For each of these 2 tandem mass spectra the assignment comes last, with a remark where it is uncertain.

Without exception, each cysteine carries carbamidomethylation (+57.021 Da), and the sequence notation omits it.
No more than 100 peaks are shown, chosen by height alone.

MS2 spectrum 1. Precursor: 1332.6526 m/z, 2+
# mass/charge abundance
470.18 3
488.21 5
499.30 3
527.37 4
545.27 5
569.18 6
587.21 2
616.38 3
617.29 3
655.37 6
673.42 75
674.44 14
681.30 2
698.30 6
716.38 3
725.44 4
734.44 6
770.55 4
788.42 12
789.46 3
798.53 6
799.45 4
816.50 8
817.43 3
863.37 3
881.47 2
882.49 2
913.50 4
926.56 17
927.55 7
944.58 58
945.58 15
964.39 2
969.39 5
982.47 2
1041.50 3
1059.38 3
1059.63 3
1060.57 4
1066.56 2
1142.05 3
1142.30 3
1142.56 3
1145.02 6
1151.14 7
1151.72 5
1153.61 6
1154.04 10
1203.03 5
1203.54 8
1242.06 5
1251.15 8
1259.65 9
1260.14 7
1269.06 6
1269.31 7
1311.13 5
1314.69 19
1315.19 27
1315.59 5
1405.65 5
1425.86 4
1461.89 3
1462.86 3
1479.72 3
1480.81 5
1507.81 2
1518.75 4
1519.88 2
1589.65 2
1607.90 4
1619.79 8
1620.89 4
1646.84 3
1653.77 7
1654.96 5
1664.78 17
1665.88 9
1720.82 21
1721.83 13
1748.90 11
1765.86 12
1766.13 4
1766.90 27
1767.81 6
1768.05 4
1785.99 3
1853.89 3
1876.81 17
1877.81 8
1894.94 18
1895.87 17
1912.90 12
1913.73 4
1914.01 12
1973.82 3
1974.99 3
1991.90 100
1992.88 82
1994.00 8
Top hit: FSESTTVFTGQCFIDRN(deam)GKEVLK
Certainty: high, 90%
Modifications: deamidation on N17
Molecular formula: C117H182N30O39S
Precursor error: +0.2 ppm
Protein: Avidin (AVD, P02701)
Interpreted peaks: 470.18 (y4-H2O), 488.21 (y4), 616.38 (y5), 655.37 (y6-H2O), 673.42 (y6), 674.44 (y6 isotope), 734.44 (b7-H2O), 788.42 (y7), 789.46 (y7 isotope), 881.47 (b8-H2O), 926.56 (y8-H2O), 944.58 (y8), 945.58 (y8 isotope), 982.47 (b9-H2O), 1041.50 (y9-H2O), 1059.63 (y9), 1151.14 (y20 2+), 1479.72 (y12), 1607.90 (y13), 1646.84 (y14-H2O), 1664.78 (y14), 1665.88 (y14 isotope), 1720.82 (b15), 1721.83 (b15 isotope), 1748.90 (y15-NH3), 1765.86 (y15), 1876.81 (b16), 1877.81 (b16 isotope), 1894.94 (y16-H2O), 1912.90 (y16), 1913.73 (y16 isotope), 1973.82 (b17-H2O), 1974.99 (b17-H2O isotope), 1991.90 (b17), 1992.88 (b17 isotope)

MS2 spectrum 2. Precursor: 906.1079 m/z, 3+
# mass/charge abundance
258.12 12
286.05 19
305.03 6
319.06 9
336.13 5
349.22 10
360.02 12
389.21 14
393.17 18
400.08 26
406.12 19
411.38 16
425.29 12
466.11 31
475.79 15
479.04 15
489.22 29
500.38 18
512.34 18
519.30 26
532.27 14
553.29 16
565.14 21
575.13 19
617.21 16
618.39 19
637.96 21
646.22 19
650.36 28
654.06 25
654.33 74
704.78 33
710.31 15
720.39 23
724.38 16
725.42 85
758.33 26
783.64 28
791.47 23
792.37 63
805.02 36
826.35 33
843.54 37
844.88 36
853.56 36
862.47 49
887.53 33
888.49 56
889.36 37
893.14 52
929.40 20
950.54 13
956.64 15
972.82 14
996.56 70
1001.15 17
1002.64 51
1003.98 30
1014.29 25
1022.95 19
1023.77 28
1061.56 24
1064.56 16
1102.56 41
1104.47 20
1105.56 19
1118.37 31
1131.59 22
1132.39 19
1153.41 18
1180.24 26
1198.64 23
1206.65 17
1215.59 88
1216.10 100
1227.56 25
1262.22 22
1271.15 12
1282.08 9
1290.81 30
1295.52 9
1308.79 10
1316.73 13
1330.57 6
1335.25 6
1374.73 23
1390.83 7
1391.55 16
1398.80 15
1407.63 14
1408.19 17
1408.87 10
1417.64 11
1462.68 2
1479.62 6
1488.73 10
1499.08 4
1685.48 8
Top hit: SVVPGGGAVEAALSIYLEN(deam)YATSM(ox)GSR
Certainty: low, 50%
Other contenders: none of these (low, 50%)
Interpreted peaks: 466.11 (y4), 553.29 (y5), 654.33 (y6), 724.38 (b9), 725.42 (y7), 805.02 (y14 2+), 853.56 (b10), 888.49 (y8), 889.36 (y8 isotope), 996.56 (b20 2+), 1216.10 (y24 2+), 1227.56 (y11-H2O), 1290.81 (b15-H2O), 1308.79 (b15), 1390.83 (y12-H2O)

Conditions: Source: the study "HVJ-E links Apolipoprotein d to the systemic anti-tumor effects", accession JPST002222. Biological source: Mus musculus. Experimental condition: strain: B16F10; material: cells; genotype: Tet-inducible GFP-Apod. Enzyme used for proteolysis: trypsin. Which instrument? LTQ Orbitrap Elite. MS2 resolution: low (0.5 m/z tolerance).